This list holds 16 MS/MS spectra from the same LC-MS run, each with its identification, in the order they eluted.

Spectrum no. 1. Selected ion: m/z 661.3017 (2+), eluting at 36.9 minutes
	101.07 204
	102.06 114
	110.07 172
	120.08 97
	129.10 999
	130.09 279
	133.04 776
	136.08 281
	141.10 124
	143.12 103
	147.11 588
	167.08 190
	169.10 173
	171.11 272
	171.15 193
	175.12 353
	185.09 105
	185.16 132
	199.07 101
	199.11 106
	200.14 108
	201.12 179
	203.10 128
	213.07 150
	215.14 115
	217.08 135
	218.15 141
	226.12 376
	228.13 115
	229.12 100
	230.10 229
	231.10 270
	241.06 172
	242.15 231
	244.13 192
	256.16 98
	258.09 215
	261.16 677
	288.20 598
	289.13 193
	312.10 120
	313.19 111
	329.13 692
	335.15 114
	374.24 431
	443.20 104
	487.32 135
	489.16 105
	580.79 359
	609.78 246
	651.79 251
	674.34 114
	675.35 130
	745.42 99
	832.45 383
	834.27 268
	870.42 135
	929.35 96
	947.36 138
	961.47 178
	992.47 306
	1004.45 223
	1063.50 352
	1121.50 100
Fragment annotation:
102.06: imm. E
129.10: y1-H2O
130.09: y1-NH3
133.04: a1
141.10: internal PA-CO
147.11: y1
169.10: internal PA
199.07: internal SE-H2O
200.14: internal LN-CO
217.08: internal SE
228.13: internal LN
230.10: a2
244.13: y2-NH3
258.09: b2
261.16: y2
329.13: b3
374.24: y3
487.32: y4
489.16: b4
580.79: y10^2
651.79: precursor-H2O^2
745.42: y6
832.45: y7
834.27: b7
929.35: b8-H2O
947.36: b8
992.47: y8
1063.50: y9
Peptide call: C[Carbamidomethyl]PAC[Carbamidomethyl]SEEILNK selected as M+1
How sure: very high
Intensity explained: 56%
Cleavages seen: 9 of 10
Protein's organism: Giardia intestinalis

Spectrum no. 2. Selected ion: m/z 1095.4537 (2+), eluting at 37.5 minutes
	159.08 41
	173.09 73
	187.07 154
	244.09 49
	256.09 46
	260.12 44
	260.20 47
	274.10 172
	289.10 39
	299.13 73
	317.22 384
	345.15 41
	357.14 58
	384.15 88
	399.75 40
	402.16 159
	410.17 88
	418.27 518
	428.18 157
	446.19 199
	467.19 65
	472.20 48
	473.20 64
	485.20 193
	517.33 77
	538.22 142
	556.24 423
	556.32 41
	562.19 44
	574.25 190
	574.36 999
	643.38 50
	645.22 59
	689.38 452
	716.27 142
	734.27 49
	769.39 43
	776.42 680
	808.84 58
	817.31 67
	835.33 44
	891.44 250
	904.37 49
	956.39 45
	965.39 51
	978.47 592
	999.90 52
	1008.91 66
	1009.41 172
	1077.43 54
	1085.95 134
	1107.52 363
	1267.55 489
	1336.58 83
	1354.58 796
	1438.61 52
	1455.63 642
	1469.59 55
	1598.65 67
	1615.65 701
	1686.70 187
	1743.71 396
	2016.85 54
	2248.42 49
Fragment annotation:
159.08: internal AS
173.09: b2
187.07: internal GE
244.09: internal GEG
256.09: internal SGE-H2O
260.12: b3
260.20: y2
274.10: internal SGE
289.10: internal GAC[Carbamidomethyl]
299.13: b4-H2O
317.22: y3
418.27: y4
428.18: b5-H2O
446.19: b5
485.20: b6-H2O
517.33: y5
556.24: b7-H2O
574.25: b7
574.36: y6
689.38: y7
716.27: b8-H2O
734.27: b8
776.42: y8
817.31: b9-H2O
835.33: b9
891.44: y9
956.39: y19-H2O^2
965.39: y19^2
978.47: y10
999.90: y20-H2O^2
1008.91: y20^2
1009.41: y20^2 isotope
1085.95: precursor-H2O^2
1107.52: y11
1267.55: y12
1336.58: y13-H2O
1354.58: y13
1438.61: y14-NH3
1455.63: y14
1598.65: y15-NH3
1615.65: y15
1686.70: y16
1743.71: y17
Peptide call: TASGEGAC[Carbamidomethyl]TSC[Carbamidomethyl]ESDSN[Deamidated]GVTGIK selected as M+1
How sure: high
Intensity explained: 89%
Cleavages seen: 18 of 21

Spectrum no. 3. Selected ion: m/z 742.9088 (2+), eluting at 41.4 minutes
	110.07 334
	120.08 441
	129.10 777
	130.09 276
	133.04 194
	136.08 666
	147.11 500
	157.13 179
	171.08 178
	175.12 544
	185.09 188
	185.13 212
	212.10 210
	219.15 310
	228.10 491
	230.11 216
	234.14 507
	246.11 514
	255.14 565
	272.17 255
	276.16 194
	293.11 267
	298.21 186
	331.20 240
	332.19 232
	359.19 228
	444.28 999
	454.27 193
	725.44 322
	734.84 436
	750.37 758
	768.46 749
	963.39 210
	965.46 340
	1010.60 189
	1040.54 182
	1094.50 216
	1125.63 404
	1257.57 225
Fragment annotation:
129.10: y1-H2O
130.09: y1-NH3
147.11: y1
228.10: b3-H2O
234.14: y2
246.11: b3
331.20: a4
359.19: b4
444.28: y4
768.46: y7
1010.60: y9
1040.54: b10
1125.63: y10
Peptide call: SSAIDNKPNLPLSK selected as M+1
How sure: very high
Intensity explained: 43%
Cleavages seen: 7 of 13
Protein's organism: Giardia intestinalis

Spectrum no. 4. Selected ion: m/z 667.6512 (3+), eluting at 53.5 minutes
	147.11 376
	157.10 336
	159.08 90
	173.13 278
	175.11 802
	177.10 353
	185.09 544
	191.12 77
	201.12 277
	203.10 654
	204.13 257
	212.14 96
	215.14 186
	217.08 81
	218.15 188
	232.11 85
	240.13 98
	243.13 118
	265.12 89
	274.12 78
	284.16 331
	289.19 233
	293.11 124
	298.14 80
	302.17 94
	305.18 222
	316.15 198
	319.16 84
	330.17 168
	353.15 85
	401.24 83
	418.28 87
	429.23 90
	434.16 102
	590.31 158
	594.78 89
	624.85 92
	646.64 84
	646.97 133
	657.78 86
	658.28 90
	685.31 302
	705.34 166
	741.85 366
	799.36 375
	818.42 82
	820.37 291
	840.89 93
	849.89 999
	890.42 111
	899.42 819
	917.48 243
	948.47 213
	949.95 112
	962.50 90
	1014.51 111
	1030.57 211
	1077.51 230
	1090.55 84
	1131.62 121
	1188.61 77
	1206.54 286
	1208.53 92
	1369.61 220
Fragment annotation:
147.11: y1
175.11: a2
185.09: b2-H2O
201.12: y2-NH3
203.10: b2
217.08: internal TD
218.15: y2
265.12: internal YE-CO
284.16: b3-H2O
289.19: y3
293.11: internal YE
298.14: internal VTD-H2O
302.17: b3
316.15: internal VTD
330.17: internal TDL
429.23: internal VTDL
590.31: y6
594.78: y11-H2O^2
685.31: y12^2
705.34: y7
741.85: y13^2
799.36: y14^2
820.37: y8
840.89: y15-H2O^2
849.89: y15^2
890.42: y16-H2O^2
899.42: y16^2
948.47: y9
949.95: y17^2
1077.51: y10
1206.54: y11
1369.61: y12
Peptide call: TTVTDLYEEKDDATEAAK selected as M+1
How sure: very high
Intensity explained: 68%
Cleavages seen: 15 of 17
Protein's organism: Giardia intestinalis

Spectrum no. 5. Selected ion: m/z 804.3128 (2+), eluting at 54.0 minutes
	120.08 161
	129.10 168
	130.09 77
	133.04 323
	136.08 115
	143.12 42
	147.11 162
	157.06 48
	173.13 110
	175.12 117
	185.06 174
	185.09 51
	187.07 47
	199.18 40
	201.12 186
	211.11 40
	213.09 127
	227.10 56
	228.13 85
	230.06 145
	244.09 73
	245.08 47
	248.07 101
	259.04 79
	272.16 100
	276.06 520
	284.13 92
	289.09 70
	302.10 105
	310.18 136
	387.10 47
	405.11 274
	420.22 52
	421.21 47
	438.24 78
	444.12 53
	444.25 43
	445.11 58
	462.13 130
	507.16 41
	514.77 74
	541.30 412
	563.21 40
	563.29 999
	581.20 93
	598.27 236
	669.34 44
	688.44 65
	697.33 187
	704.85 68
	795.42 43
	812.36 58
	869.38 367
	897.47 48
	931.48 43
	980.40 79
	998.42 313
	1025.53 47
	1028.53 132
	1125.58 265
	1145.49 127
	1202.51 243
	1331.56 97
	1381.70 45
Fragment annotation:
120.08: imm. F
129.10: y1-H2O
130.09: y1-NH3
133.04: a1
136.08: imm. Y
147.11: y1
187.07: internal EG
245.08: internal DE
248.07: a2
276.06: b2
289.09: internal C[Carbamidomethyl]Q
302.10: internal DEG
310.18: y2
387.10: b3-H2O
405.11: b3
420.22: y3-H2O
438.24: y3
444.12: b4-H2O
462.13: b4
598.27: y4
697.33: y5
812.36: y6
869.38: y7
998.42: y8
1145.49: y9
1202.51: y10
1331.56: y11
Peptide call: C[Carbamidomethyl]DEGFEGDVC[Carbamidomethyl]QYK selected as M+1
How sure: very high
Intensity explained: 50%
Cleavages seen: 11 of 12

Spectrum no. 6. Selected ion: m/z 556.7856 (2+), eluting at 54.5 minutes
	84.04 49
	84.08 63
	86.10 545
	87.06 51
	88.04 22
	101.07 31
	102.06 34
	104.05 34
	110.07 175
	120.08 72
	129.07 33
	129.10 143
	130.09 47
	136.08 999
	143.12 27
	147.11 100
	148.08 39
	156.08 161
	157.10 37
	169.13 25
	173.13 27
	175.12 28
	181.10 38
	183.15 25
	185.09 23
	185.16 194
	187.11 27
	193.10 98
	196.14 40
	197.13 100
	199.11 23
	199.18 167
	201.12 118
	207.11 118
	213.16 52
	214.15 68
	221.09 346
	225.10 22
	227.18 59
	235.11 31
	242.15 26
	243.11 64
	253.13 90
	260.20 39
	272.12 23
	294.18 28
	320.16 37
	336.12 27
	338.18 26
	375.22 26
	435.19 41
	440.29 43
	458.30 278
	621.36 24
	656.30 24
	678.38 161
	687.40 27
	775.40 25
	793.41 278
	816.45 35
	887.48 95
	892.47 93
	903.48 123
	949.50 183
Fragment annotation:
84.08: imm. K-NH3
86.10: imm. L/I
129.10: y1-H2O
130.09: y1-NH3
136.08: imm. Y
147.11: y1
157.10: internal GV
181.10: internal PT-H2O
193.10: a2
199.11: internal PT
221.09: b2
260.20: y2
272.12: internal GVN[Deamidated]
320.16: b3
336.12: internal N[Deamidated]GY
435.19: b4
440.29: y4-H2O
458.30: y4
621.36: y5
678.38: y6
775.40: y7-H2O
793.41: y7
892.47: y8
949.50: y9
Peptide call: YGVN[Deamidated]GYPTIK
How sure: very high
Intensity explained: 60%
Cleavages seen: 8 of 9

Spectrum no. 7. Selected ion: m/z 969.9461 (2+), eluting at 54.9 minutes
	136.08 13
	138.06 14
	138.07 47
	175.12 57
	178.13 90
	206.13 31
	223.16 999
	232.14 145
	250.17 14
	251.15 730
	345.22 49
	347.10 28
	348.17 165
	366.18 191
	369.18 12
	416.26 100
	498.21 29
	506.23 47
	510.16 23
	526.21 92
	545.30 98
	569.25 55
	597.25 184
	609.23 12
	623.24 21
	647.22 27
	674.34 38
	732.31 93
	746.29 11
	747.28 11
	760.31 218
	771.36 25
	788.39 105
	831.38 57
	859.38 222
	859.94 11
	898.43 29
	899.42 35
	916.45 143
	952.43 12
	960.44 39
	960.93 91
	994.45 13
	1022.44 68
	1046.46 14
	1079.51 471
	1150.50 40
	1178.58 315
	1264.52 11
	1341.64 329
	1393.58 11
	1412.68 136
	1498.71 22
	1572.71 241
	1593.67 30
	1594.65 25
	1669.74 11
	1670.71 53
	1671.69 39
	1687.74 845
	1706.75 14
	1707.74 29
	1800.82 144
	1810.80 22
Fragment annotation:
136.08: imm. Y
175.12: y1
223.16: a2
232.14: y2
251.15: b2
345.22: y3
347.10: internal DC[Carbamidomethyl]A
348.17: b3-H2O
366.18: b3
416.26: y4
498.21: a4
510.16: internal DC[Carbamidomethyl]AY
526.21: b4
545.30: y5
569.25: a5
597.25: b5
674.34: y6
732.31: a6
760.31: b6
771.36: y7-NH3
788.39: y7
831.38: a7
859.38: b7
899.42: y8-NH3
916.45: y8
960.44: precursor-H2O^2
960.93: precursor-NH3^2
994.45: a8
1022.44: b8
1079.51: y9
1150.50: b9
1178.58: y10
1341.64: y11
1393.58: b11
1412.68: y12
1572.71: y13
1593.67: b13
1669.74: y14-H2O
1670.71: y14-NH3
1687.74: y14
1706.75: b14
1707.74: b14 isotope
1800.82: y15
Peptide call: HIDC[Carbamidomethyl]AYVYQNEEAIGR selected as M+1
How sure: very high
Intensity explained: 93%
Cleavages seen: 15 of 15
Protein's organism: Giardia intestinalis

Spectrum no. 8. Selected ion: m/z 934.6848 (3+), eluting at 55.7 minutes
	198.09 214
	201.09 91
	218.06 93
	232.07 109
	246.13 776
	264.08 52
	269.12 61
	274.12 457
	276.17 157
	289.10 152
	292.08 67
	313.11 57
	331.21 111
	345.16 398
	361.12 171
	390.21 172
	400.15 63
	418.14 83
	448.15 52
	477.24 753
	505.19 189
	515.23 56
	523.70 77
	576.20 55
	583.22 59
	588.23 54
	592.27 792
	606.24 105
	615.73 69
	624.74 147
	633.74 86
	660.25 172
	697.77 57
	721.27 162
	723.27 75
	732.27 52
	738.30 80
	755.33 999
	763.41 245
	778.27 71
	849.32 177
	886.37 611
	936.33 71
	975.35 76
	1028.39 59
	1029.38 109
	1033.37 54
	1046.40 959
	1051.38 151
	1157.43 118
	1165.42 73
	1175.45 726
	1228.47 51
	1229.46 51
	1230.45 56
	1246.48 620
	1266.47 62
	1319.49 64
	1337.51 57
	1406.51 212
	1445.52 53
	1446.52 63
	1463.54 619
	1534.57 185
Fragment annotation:
201.09: internal AE
218.06: internal GC[Carbamidomethyl]
232.07: internal AC[Carbamidomethyl]
246.13: a2
264.08: internal C[Carbamidomethyl]M-CO
274.12: b2
276.17: y2
289.10: internal AGC[Carbamidomethyl]
292.08: internal C[Carbamidomethyl]M
345.16: b3
361.12: internal C[Carbamidomethyl]AE
390.21: y3
418.14: internal GC[Carbamidomethyl]AE
448.15: internal AC[Carbamidomethyl]TD
477.24: y4
505.19: b4
523.70: y8^2
588.23: y9^2
592.27: y5
606.24: b5
721.27: b6
723.27: y12-H2O^2
732.27: y12^2
738.30: y6-NH3
755.33: y6
849.32: b7
886.37: y7
1028.39: y8-H2O
1029.38: y8-NH3
1033.37: b9-H2O
1046.40: y8
1051.38: b9
1157.43: y9-H2O
1165.42: b11
1175.45: y9
1228.47: y10-H2O
1229.46: y10-NH3
1246.48: y10
1266.47: b12
1319.49: b13-H2O
1337.51: b13
1406.51: y11
1445.52: y12-H2O
1446.52: y12-NH3
1463.54: y12
1534.57: y13
Peptide call: C[Carbamidomethyl]IAC[Carbamidomethyl]TDQSDGGTAGC[Carbamidomethyl]AEC[Carbamidomethyl]MYDSNTR selected as M+2
How sure: very high
Intensity explained: 87%
Cleavages seen: 20 of 24
Protein's organism: Giardia intestinalis

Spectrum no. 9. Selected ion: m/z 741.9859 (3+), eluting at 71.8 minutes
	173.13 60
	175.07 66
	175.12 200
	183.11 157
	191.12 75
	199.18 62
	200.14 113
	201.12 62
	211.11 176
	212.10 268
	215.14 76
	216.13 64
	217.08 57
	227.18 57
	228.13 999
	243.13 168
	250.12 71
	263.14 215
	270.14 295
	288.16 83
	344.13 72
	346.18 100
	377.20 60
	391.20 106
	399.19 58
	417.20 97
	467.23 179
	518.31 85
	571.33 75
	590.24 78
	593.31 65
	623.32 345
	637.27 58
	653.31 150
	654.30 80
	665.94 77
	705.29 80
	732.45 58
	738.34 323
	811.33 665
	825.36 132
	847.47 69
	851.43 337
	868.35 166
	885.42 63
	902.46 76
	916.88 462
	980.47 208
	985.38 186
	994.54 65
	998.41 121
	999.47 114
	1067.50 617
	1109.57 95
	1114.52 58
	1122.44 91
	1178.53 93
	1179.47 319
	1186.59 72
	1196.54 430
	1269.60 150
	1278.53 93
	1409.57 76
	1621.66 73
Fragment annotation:
175.12: y1
200.14: a2
211.11: b2-NH3
212.10: internal PN
228.13: b2
344.13: internal PDM
377.20: y3
391.20: b3
590.24: y10^2
637.27: internal PDMVGH
653.31: y5
665.94: y17^3
705.29: y12^2
811.33: y14^2
825.36: y7
868.35: y15^2
916.88: y16^2
985.38: y8
998.41: y17^2
1122.44: y9
1179.47: y10
1278.53: y11
1409.57: y12
1621.66: y14
Peptide call: LNYPNPDMVGHC[Carbamidomethyl]GDFEMAR selected as M+1
How sure: very high
Intensity explained: 47%
Cleavages seen: 13 of 18
Protein's organism: Giardia intestinalis

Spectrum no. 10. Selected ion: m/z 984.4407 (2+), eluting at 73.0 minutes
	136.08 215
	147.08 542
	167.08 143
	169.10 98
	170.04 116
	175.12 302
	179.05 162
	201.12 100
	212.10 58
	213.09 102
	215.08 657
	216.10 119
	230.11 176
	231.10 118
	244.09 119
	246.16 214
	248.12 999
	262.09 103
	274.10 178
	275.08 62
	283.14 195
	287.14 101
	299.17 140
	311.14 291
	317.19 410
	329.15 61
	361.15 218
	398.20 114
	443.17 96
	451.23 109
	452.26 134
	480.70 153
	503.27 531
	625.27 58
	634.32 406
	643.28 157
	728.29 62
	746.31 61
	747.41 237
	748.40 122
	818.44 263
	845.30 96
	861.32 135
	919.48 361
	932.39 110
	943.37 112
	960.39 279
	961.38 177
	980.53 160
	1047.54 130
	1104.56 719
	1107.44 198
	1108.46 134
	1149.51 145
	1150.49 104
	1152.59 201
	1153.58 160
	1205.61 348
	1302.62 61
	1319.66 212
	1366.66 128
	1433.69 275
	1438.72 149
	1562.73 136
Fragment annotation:
175.12: y1
246.16: y2
274.10: b3
287.14: internal TGQ
317.19: y3
503.27: y4
634.32: y5
818.44: y7
845.30: b8-H2O
919.48: y8
1047.54: y9
1104.56: y10
1205.61: y11
1302.62: y12-NH3
1319.66: y12
1433.69: y13
1562.73: y14
Peptide call: ESGMENNTGQTALMWAAR selected as M+1
How sure: very high
Intensity explained: 36%
Cleavages seen: 14 of 17
Protein's organism: Giardia intestinalis

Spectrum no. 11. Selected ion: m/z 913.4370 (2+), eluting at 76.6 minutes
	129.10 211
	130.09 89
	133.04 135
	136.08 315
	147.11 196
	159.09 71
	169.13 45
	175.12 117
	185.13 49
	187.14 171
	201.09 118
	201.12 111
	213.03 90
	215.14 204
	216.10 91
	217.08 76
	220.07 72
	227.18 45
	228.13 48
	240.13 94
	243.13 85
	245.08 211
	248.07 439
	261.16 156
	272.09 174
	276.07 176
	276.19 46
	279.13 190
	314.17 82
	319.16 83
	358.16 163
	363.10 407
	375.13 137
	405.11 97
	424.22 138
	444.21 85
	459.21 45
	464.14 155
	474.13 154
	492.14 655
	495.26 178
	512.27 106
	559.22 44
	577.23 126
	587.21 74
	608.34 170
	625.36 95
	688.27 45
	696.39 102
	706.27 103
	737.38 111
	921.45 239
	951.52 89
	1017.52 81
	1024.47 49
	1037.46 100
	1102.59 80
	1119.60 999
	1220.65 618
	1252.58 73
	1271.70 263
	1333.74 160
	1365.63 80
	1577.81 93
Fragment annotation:
129.10: y1-H2O
130.09: y1-NH3
133.04: imm. C(cam)
136.08: imm. Y
147.11: y1
185.13: internal LA
187.14: internal IT-CO
215.14: internal IT
217.08: internal DE-CO
220.07: a2
243.13: internal EI
245.08: internal DE
248.07: b2
261.16: y2
276.07: internal C[Carbamidomethyl]D
314.17: internal ELA
358.16: internal DEI
363.10: b3
405.11: internal C[Carbamidomethyl]DE
424.22: y3
459.21: internal DEIT
464.14: a4
474.13: b4-H2O
492.14: b4
495.26: y4
512.27: internal PATIE
587.21: b5-H2O
608.34: y5
625.36: internal PATIEL
688.27: b6-H2O
706.27: b6
737.38: y6
951.52: y8
1102.59: y10-NH3
1119.60: y10
1220.65: y11
1333.74: y12
1577.81: y14
Peptide call: SC[Carbamidomethyl]DEITPATIELAYNK selected as M+1
How sure: very high
Intensity explained: 73%
Cleavages seen: 12 of 15
Protein's organism: Giardia intestinalis

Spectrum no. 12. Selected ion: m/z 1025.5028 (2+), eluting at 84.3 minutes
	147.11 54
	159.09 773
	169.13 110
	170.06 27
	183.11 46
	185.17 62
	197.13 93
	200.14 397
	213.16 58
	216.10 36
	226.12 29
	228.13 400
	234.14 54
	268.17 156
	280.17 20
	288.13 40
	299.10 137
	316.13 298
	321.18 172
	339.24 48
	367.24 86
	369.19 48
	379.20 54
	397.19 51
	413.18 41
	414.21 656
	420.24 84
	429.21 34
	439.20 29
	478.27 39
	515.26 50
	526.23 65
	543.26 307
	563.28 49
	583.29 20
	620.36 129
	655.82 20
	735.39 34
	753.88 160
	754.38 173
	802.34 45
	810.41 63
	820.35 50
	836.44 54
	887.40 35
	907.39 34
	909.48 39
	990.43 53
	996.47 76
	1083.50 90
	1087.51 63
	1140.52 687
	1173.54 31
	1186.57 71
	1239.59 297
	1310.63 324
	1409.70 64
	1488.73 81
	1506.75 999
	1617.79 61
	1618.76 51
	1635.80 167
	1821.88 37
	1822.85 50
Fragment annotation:
147.11: y1
159.09: imm. W
169.13: internal PV-CO
185.17: internal LV-CO
197.13: internal PV
200.14: a2
213.16: internal LV
228.13: b2
234.14: y2
268.17: internal PVA
288.13: internal WE-CO
316.13: internal WE
321.18: y3
367.24: internal PVAV
397.19: b3-NH3
413.18: internal WEP
414.21: b3
420.24: y4
429.21: internal LWE
515.26: a4
526.23: b4-NH3
543.26: b4
620.36: y6
655.82: y13^2
735.39: y7
753.88: y15^2
754.38: y15^2 isotope
810.41: b7
836.44: y8
909.48: b8
996.47: y9
1083.50: y10
1140.52: y11
1239.59: y12
1310.63: y13
1409.70: y14
1488.73: y15-H2O
1506.75: y15
1617.79: y16-H2O
1618.76: y16-NH3
1635.80: y16
1821.88: y17
Peptide call: NLWEPVAVGSC[Carbamidomethyl]TDSLVSSK selected as M+1
How sure: very high
Intensity explained: 88%
Cleavages seen: 16 of 18
Protein's organism: Giardia intestinalis

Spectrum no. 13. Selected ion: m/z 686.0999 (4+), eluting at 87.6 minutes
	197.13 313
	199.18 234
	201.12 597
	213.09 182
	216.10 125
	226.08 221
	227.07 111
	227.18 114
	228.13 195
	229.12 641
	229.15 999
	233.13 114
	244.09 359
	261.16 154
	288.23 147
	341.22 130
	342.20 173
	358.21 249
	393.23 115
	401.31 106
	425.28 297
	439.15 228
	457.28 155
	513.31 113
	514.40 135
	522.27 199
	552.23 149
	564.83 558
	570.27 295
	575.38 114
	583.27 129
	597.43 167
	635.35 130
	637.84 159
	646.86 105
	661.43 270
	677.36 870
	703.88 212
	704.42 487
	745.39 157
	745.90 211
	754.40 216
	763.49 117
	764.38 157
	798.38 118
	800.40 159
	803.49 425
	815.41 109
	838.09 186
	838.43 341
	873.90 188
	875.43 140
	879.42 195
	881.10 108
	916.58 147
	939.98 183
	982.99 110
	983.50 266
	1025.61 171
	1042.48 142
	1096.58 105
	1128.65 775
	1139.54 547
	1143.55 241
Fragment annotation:
201.12: a2
229.12: b2
342.20: b3
393.23: y3
522.27: y4
570.27: y9^2
635.35: y5
800.40: y19^3
838.09: y20^3
838.43: y20^3 isotope
879.42: y7
881.10: y21^3
939.98: y15^2
1042.48: y8
1139.54: y9
1143.55: y18^2
Peptide call: VELIDYEHLRPHVPYDEIEAFR selected as M+1
How sure: very high
Intensity explained: 27%
Cleavages seen: 11 of 21
Protein's organism: Giardia intestinalis

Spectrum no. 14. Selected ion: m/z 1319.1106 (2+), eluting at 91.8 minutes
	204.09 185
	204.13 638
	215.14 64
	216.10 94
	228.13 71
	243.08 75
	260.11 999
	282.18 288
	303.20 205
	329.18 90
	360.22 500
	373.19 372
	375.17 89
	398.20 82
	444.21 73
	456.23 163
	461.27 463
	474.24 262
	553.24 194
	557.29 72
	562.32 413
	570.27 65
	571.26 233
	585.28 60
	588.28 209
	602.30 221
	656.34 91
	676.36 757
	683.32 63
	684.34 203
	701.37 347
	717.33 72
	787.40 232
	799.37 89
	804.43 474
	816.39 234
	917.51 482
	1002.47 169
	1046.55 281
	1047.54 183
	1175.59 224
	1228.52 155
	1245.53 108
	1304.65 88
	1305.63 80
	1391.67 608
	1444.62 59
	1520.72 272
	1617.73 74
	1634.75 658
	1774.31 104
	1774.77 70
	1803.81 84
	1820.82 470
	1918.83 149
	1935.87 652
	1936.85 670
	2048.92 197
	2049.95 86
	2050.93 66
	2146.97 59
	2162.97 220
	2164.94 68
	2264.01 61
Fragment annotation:
204.13: y2
215.14: internal IT
216.10: internal TN
228.13: internal NL
260.11: b2
303.20: y3
329.18: internal ITN
360.22: y4
373.19: b3
375.17: internal C[Carbamidomethyl]IT
444.21: internal TNLD
456.23: b4-H2O
461.27: y5
474.24: b4
562.32: y6
570.27: b5-H2O
571.26: b5-NH3
588.28: b5
676.36: y7
684.34: b6-NH3
701.37: b6
787.40: y8-NH3
799.37: b7-NH3
804.43: y8
816.39: b7
917.51: y9
1002.47: b8
1046.55: y10
1175.59: y11
1228.52: b10-NH3
1304.65: y12
1391.67: y13
1444.62: b12-NH3
1520.72: y14
1617.73: y15-NH3
1634.75: y15
1803.81: y16-NH3
1820.82: y16
1918.83: y17-NH3
1935.87: y17
2048.92: y18
2162.97: y19
2264.01: y20
Peptide call: VC[Carbamidomethyl]ITNLDWNESEEELQNTTGVGK selected as M+1
How sure: very high
Intensity explained: 81%
Cleavages seen: 20 of 22
Protein's organism: Giardia intestinalis

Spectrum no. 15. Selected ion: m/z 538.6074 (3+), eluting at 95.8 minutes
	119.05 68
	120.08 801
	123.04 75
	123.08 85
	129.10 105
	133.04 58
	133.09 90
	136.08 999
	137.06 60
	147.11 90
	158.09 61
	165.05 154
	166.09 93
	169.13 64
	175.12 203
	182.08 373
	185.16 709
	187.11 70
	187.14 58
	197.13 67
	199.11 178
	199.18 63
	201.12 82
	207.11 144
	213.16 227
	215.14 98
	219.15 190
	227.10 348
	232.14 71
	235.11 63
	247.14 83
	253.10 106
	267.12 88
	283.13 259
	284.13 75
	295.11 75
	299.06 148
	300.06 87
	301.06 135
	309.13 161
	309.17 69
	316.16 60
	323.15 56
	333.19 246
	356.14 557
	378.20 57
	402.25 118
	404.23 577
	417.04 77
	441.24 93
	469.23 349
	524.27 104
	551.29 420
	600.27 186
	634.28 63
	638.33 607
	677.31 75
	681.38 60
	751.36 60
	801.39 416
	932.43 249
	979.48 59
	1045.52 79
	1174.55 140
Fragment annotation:
120.08: imm. F
136.08: imm. Y
158.09: y1-NH3
169.13: internal VP-CO
175.12: y1
185.16: a2
197.13: internal VP
199.11: internal PE-CO
207.11: internal SF-CO
213.16: b2
227.10: internal PE
235.11: internal SF
316.16: y3-NH3
333.19: y3
356.14: internal PEE
404.23: y4
469.23: internal PEEI
551.29: y5
600.27: internal PEEIM
638.33: y6
681.38: b6
801.39: y7
932.43: y8
1045.52: y9
1174.55: y10
Peptide call: IVPEEIMYSFASAR selected as M+1
How sure: very high
Intensity explained: 67%
Cleavages seen: 10 of 13
Protein's organism: Giardia intestinalis

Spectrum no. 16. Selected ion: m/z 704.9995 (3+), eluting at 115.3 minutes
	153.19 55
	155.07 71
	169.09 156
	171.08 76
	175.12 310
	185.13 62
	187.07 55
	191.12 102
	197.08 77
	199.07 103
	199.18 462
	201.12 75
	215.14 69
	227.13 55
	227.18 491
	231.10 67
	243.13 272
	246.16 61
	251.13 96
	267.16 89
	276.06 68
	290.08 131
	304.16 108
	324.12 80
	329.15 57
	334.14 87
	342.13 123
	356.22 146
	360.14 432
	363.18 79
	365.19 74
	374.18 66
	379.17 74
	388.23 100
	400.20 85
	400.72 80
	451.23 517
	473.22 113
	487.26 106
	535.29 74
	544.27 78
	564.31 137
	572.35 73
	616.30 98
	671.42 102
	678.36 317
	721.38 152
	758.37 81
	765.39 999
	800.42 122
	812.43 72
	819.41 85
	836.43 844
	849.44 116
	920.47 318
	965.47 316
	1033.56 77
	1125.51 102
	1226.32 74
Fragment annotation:
175.12: y1
187.07: internal AD
199.18: a2
215.14: internal LE-CO
227.18: b2
243.13: internal LE
276.06: internal DC[Carbamidomethyl]
290.08: internal C[Carbamidomethyl]E
304.16: y2
356.22: b3
451.23: y3
487.26: b4
564.31: y4
678.36: y5
765.39: y6
800.42: b7
836.43: y7
965.47: y8
1125.51: y9
Peptide call: ILEMLEAADC[Carbamidomethyl]EASNLFER selected as M+2
How sure: very high
Intensity explained: 58%
Cleavages seen: 13 of 17
Protein's organism: Giardia intestinalis

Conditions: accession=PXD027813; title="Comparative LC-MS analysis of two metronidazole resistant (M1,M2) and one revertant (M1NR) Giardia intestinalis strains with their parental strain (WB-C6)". Derived from Giardia lamblia ATCC 50803. Sample details: material: trophozoite cells; medium: TYI-S-33; strain: WB-C6; genotype: parental, metronidazole sensitive. Protease for the digest: trypsin. The instrument in this experiment was Q Exactive Plus; ions were fragmented by HCD.